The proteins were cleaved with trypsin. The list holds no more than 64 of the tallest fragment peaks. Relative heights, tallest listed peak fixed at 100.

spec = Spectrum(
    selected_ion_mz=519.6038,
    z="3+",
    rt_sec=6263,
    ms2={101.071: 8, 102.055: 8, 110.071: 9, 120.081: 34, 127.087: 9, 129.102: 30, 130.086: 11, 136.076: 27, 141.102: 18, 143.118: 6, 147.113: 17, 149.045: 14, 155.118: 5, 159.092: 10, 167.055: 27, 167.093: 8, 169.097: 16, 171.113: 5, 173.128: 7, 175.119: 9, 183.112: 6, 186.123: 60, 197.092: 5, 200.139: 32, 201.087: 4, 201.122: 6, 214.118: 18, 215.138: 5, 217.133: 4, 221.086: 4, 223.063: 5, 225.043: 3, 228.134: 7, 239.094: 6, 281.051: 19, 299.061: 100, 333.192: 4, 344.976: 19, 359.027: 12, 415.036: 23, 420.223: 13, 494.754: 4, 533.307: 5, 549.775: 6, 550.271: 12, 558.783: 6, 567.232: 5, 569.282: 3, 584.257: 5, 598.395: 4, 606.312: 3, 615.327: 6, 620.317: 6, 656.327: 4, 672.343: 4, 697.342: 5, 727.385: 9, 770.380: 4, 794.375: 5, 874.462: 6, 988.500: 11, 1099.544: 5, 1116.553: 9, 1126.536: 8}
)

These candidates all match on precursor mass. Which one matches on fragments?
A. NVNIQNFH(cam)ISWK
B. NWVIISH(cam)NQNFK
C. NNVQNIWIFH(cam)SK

A: NVNIQNFH(cam)ISWK. Match counts for b and y ions: 13 for A, 1 for B and 3 for C.

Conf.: 90%
Assigned peaks: 101.07 (Q immonium); 110.07 (H immonium); 120.08 (F immonium); 129.10 (y1-H2O); 130.09 (y1-NH3); 147.11 (y1); 159.09 (W immonium); 186.12 (a2); 197.09 (b2-NH3); 214.12 (b2); 333.19 (y2); 420.22 (y3); 494.75 (y7++); 533.31 (y4); 549.78 (y8-H2O++); 550.27 (y8-NH3++); 558.78 (y8++); 569.28 (NFH(cam)I internal); 584.26 (QNFH(cam) internal); 615.33 (y9++); 672.34 (y10++); 697.34 (b11-NH3++); 727.39 (y5); 874.46 (y6); 988.50 (y7); 1116.55 (y8)